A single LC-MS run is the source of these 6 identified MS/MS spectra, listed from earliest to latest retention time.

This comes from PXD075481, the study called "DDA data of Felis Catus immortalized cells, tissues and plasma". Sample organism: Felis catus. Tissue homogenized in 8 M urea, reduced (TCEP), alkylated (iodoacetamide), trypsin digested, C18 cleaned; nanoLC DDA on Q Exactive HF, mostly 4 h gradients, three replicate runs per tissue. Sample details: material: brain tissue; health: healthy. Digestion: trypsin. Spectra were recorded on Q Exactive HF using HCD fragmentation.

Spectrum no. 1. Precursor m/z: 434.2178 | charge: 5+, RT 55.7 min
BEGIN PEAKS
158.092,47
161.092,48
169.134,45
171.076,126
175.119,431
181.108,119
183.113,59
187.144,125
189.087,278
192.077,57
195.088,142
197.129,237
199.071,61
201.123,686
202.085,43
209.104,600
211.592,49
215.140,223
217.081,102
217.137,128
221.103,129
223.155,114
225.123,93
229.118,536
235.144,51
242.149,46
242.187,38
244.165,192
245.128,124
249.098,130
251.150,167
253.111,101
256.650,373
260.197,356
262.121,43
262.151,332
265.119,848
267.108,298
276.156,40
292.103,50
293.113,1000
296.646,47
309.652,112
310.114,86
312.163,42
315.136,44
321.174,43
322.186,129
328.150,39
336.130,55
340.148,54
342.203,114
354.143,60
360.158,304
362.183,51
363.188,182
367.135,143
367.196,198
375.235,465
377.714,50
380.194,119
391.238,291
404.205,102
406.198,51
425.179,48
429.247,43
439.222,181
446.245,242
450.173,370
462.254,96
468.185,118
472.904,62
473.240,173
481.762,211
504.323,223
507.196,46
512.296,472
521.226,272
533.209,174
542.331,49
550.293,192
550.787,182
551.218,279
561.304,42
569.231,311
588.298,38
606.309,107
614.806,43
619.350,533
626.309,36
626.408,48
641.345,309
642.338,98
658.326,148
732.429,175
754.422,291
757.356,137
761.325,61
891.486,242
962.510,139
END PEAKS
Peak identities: 175.119 [y1 +R], 262.151 [y2 +S], 375.235 [y3 +I], 512.296 [y4 +H], 256.650 [y4 2+], 641.345 [y5 +E], 321.174 [y5 2+], 754.422 [y6 +L], 377.714 [y6 2+], 891.486 [y7 +H], 446.245 [y7 2+], 962.510 [y8 +A], 481.762 [y8 2+], 550.293 [y9 2+ +H], 367.196 [y9 3+], 614.806 [y10 2+ +E], 658.326 [y11 2+ +S], 439.222 [y11 3+], 472.904 [y12 3+ +T], 293.113 [b2 +YE], 406.198 [b3 +I], 521.226 [b4 +D], 158.092 [y1-NH3], 245.128 [y2-NH3], 312.163 [y5-H2O 2+], 757.356 [y13-H2O 2+], 265.119 [a2], 161.092 [TS-CO internal], 171.076 [TS-H2O internal], 181.108 [HA-CO internal], 183.113 [IS-H2O internal], 189.087 [TS internal], 199.071 [DT-H2O internal], 201.123 [IS internal], 209.104 [HA internal], 217.081 [DT internal], 223.155 [HL-CO internal], 229.118 [ID internal], 249.098 [EH-H2O internal], 251.150 [HL internal], 267.108 [EH internal], 322.186 [AHL internal], 336.130 [SEH-H2O internal], 342.203 [IDL internal], 354.143 [SEH internal], 362.183 [HLE-H2O internal], 380.194 [HLE internal], 425.179 [SEHA internal], 473.240 [y12 3+ isotope]
Top candidate: YEIDLDTSEHAHLEHISR as its M+2 isotope
Probability correct: 99%
Mods: none
Molecular formula: C93H141N27O33
Monoisotopic mass: 2164.0185 Da
Measured neutral mass: 2166.053 Da (M+2 peak)

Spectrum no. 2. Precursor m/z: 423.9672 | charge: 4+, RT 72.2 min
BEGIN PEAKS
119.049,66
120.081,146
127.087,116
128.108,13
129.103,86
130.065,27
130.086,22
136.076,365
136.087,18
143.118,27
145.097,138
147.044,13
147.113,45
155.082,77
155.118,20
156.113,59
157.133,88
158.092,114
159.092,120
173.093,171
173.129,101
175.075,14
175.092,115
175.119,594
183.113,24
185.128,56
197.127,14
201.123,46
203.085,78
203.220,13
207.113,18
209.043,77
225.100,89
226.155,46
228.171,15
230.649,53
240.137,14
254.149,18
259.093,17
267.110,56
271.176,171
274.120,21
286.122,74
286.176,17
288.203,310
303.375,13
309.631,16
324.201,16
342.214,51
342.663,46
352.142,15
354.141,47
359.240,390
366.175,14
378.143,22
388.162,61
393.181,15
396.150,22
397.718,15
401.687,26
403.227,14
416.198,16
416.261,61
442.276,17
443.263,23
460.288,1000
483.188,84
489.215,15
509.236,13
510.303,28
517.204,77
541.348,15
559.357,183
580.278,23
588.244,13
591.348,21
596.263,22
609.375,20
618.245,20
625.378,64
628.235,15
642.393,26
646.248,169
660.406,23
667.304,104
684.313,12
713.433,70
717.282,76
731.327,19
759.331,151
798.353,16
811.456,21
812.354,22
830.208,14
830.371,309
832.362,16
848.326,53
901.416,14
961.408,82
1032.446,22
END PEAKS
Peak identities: 175.119 [y1 +R], 288.203 [y2 +L], 359.240 [y3 +A], 460.288 [y4 +T], 230.649 [y4 2+], 559.357 [y5 +V], 660.406 [y6 +T], 388.162 [b3 +YSH], 517.204 [b4 +E], 646.248 [b5 +E], 759.331 [b6 +I], 830.371 [b7 +A], 961.408 [b8 +M], 1032.446 [b9 +A], 667.304 [b12 2+ +TVT], 158.092 [y1-NH3], 271.176 [y2-NH3], 342.214 [y3-NH3], 442.276 [y4-H2O], 443.263 [y4-NH3], 541.348 [y5-H2O], 642.393 [y6-H2O], 713.433 [y7-H2O], 628.235 [b5-H2O], 812.354 [b7-H2O], 145.097 [AT-CO internal], 155.082 [AT-H2O internal], 157.133 [IA-CO internal], 173.093 [AT internal], 173.129 [TV-CO internal], 175.092 [AM-CO internal], 183.113 [TV-H2O internal], 185.128 [IA internal], 201.123 [TV internal], 203.085 [AM internal], 225.100 [SH internal], 259.093 [EE internal], 267.110 [HE internal], 274.120 [AMA internal], 286.176 [TAL internal], 354.141 [SHE internal], 378.143 [HEE-H2O internal], 396.150 [HEE internal], 509.236 [HEEI internal], 136.076 [Imm-Y]
Top candidate: YSHEEIAMATVTALR as its M+1 isotope
Probability correct: 99%
Mods: none
Molecular formula: C73H118N20O24S
Monoisotopic mass: 1690.8349 Da
Measured neutral mass: 1691.840 Da (M+1 peak)

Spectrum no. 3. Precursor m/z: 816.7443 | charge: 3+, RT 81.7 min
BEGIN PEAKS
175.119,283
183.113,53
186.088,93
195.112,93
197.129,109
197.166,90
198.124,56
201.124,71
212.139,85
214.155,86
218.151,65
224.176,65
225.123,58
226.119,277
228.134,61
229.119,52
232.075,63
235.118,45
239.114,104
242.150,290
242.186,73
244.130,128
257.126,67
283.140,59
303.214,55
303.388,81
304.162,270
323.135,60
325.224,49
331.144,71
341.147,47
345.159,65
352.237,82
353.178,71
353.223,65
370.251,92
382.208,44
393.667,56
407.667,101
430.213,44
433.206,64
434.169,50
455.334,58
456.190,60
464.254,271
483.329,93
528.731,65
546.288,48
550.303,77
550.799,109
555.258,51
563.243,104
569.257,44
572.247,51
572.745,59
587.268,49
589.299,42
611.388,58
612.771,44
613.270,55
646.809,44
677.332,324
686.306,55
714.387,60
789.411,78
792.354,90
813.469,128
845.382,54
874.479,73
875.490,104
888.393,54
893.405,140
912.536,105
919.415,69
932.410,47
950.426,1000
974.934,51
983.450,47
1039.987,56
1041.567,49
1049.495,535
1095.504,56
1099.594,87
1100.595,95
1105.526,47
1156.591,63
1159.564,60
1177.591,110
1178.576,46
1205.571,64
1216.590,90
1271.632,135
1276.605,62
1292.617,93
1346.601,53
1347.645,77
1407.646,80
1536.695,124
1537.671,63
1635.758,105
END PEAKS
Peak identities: 175.119 [y1 +R], 304.162 [y2 +E], 433.206 [y3 +E], 546.288 [y4 +L], 677.332 [y5 +M], 792.354 [y6 +D], 893.405 [y7 +T], 950.426 [y8 +G], 1049.495 [y9 +V], 1177.591 [y10 +K], 589.299 [y10 2+], 1292.617 [y11 +D], 646.809 [y11 2+], 1407.646 [y12 +D], 1536.695 [y13 +E], 1635.758 [y14 +V], 919.415 [y16 2+ +CV], 983.450 [y17 2+ +Q], 1039.987 [y18 2+ +I], 242.186 [b2 +KL], 483.329 [b4 +QI], 611.388 [b5 +Q], 813.469 [b7 +CV], 912.536 [b8 +V], 1041.567 [b9 +E], 1271.632 [b11 +DD], 932.410 [y8-H2O], 974.934 [y17-NH3 2+], 1095.504 [y19-NH3 2+], 224.176 [b2-H2O], 352.237 [b3-H2O], 353.223 [b3-NH3], 455.334 [a4], 201.124 [VE-CO internal], 214.155 [LQ-CO internal], 229.119 [VE internal], 232.075 [QC internal], 242.150 [LQ internal], 244.130 [DK internal], 331.144 [QCV internal], 345.159 [IQC internal], 430.213 [QCVV internal]
Top candidate: KLQIQCVVEDDKVGTDMLEER
Probability correct: 99%
Mods: none
Molecular formula: C102H174N28O37S2
Monoisotopic mass: 2447.2036 Da
Measured neutral mass: 2447.211 Da

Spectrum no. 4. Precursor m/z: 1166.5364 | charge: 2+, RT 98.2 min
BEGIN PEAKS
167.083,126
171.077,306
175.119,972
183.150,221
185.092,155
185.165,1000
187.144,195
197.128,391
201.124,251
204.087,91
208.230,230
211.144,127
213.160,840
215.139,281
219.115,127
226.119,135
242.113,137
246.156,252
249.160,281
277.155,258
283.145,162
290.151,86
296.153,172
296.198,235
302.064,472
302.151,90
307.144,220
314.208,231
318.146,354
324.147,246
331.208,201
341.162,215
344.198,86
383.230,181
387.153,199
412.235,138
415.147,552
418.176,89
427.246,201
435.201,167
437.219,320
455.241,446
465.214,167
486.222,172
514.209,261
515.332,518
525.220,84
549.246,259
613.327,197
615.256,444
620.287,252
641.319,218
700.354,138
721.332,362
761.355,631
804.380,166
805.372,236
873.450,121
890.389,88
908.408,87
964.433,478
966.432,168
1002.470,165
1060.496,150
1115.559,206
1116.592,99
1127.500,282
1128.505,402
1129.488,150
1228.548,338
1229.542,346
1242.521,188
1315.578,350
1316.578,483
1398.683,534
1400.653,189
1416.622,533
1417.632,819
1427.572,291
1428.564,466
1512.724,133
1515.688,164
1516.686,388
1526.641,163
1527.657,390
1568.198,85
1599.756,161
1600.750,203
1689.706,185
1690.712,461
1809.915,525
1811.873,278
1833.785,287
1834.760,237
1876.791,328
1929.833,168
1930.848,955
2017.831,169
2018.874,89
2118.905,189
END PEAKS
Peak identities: 175.119 [y1 +R], 435.201 [y3 +ME], 549.246 [y4 +N], 620.287 [y5 +A], 721.332 [y6 +T], 964.433 [y8 +GW], 1127.500 [y9 +Y], 1228.548 [y10 +T], 1315.578 [y11 +S], 1416.622 [y12 +T], 1515.688 [y13 +V], 966.432 [y17 2+], 2018.874 [y18 +S], 213.160 [b2 +LV], 314.208 [b3 +T], 418.176 [y3-NH3], 890.389 [y7-NH3], 296.198 [b3-H2O], 383.230 [b4-H2O], 185.165 [a2], 1229.542 [y10 isotope], 1316.578 [y11 isotope], 1417.632 [y12 isotope]
Top candidate: LVTSPCCIVTSTYGWTANMER
Probability correct: 99%
Mods: none
Molecular formula: C100H158N26O32S3
Monoisotopic mass: 2331.0698 Da
Measured neutral mass: 2331.058 Da

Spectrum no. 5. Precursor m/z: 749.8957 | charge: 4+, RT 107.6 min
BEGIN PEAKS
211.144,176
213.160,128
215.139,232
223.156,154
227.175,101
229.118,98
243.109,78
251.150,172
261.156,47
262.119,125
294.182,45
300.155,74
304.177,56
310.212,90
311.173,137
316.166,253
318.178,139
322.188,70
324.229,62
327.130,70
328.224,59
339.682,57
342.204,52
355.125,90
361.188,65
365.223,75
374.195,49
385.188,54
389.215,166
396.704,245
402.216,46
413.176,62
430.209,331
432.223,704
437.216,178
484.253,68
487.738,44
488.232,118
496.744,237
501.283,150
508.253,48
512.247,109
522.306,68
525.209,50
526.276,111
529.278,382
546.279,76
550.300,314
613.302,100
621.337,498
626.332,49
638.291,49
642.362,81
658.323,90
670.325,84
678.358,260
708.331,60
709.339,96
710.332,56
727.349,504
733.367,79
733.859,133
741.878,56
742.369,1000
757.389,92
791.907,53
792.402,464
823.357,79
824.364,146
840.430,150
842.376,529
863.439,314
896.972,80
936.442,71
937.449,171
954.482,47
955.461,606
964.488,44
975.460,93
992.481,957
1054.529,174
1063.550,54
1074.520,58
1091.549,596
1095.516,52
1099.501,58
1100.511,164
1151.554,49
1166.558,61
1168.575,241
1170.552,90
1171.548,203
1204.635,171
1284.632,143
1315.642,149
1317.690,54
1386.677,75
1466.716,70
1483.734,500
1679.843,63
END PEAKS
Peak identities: 261.156 [y2 +NK], 318.178 [y3 +G], 389.215 [y4 +A], 526.276 [y5 +H], 613.302 [y6 +S], 670.325 [y7 +G], 727.349 [y8 +G], 842.376 [y9 +N(deam)], 955.461 [y10 +I], 1054.529 [y11 +V], 1168.575 [y12 +N], 1315.642 [y13 +F], 658.323 [y13 2+], 1386.677 [y14 +A], 1483.734 [y15 +P], 742.369 [y15 2+], 791.907 [y16 2+ +V], 1679.843 [y17 +P], 840.430 [y17 2+], 896.972 [y18 2+ +L], 251.150 [b2 +HI], 322.188 [b3 +A], 437.216 [b4 +D], 550.300 [b5 +L], 621.337 [b6 +A], 311.173 [b6 2+], 678.358 [b7 +G], 339.682 [b7 2+], 792.402 [b8 +N], 396.704 [b8 2+], 863.439 [b9 +A], 432.223 [b9 2+], 992.481 [b10 +E], 496.744 [b10 2+], 1091.549 [b11 +V], 546.279 [b11 2+], 1204.635 [b12 +I], 709.339 [y8-H2O], 824.364 [y9-H2O], 413.176 [y9-NH3 2+], 937.449 [y10-H2O], 1151.554 [y12-NH3], 1466.716 [y15-NH3], 733.367 [y15-H2O 2+], 733.859 [y15-NH3 2+], 304.177 [b3-H2O], 975.460 [b10-NH3], 487.738 [b10-H2O 2+], 488.232 [b10-NH3 2+], 1074.520 [b11-NH3], 223.156 [a2], 522.306 [a5], 964.488 [a10], 1063.550 [a11], 211.144 [LP internal], 213.160 [VI internal], 227.175 [IL internal], 229.118 [DL internal], 243.109 [AGN internal], 262.119 [FN internal], 294.182 [PVP internal], 300.155 [IAD internal], 310.212 [LPV internal], 316.166 [PAF internal], 324.229 [ILP internal], 342.204 [EVI internal], 361.188 [FNV internal], 430.209 [PAFN internal], 529.278 [PAFNV internal], 626.332 [PVPAFN internal], 642.362 [PAFNVI internal]
Top candidate: HIADLAGNAEVILPVPAFNVIN(deam)GGSHAGNK
Probability correct: 99%
Mods: deamidation on N22
Molecular formula: C133H210N38O41
Monoisotopic mass: 2995.5516 Da
Measured neutral mass: 2995.554 Da

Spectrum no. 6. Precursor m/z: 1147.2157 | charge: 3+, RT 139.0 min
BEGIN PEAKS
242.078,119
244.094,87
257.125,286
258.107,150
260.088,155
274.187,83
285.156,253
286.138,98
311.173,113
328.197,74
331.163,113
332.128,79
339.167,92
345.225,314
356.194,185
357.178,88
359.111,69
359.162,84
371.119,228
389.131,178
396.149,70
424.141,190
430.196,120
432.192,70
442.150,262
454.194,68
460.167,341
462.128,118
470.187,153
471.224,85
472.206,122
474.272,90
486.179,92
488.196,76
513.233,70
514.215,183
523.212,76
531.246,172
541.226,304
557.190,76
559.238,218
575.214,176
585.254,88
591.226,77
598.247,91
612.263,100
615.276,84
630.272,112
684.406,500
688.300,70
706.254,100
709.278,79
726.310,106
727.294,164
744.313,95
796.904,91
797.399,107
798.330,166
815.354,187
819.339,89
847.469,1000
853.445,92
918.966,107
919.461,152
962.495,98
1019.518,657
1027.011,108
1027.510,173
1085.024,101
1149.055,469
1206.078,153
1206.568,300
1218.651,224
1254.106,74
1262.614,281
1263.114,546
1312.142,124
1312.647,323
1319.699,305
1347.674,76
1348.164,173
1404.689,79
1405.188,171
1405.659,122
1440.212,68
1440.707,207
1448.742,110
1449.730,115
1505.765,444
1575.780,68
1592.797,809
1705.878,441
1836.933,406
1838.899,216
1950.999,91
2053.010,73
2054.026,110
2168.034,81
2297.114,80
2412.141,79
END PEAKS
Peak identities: 274.187 [y2 +VR], 345.225 [y3 +A], 474.272 [y4 +E], 684.406 [y6 +PL], 847.469 [y7 +Y], 962.495 [y8 +D], 1019.518 [y9 +G], 1218.651 [y11 +AK], 1319.699 [y12 +T], 1448.742 [y13 +E], 1505.765 [y14 +G], 1592.797 [y15 +S], 796.904 [y15 2+], 1705.878 [y16 +L], 853.445 [y16 2+], 389.131 [b4], 488.196 [b5 +V], 559.238 [b6 +A], 744.313 [b8 +NA], 328.197 [y3-NH3], 1575.780 [y15-NH3], 371.119 [b4-H2O], 470.187 [b5-H2O], 541.226 [b6-H2O], 726.310 [b8-H2O], 727.294 [b8-NH3], 531.246 [a6], 242.078 [GSD-H2O internal], 244.094 [DGA internal], 257.125 [ANA internal], 260.088 [GSD internal], 285.156 [VAN internal], 286.138 [DVA internal], 356.194 [VANA internal], 357.178 [LDGA internal], 797.399 [y15 2+ isotope]
Top candidate: EGSDVANAVLDGADC(cam)IM(ox)LSGETAKGDYPLEAVR
Probability correct: 85%
Other possibilities: EGSDVAANVLDGADC(cam)IM(ox)LSGETAKGDYPLEAVR - 10%
Mods: carbamidomethylation on C15 and oxidation on M17
Molecular formula: C143H231N39O55S2
Monoisotopic mass: 3438.5919 Da
Measured neutral mass: 3438.625 Da
Termini: one end was not made by the enzyme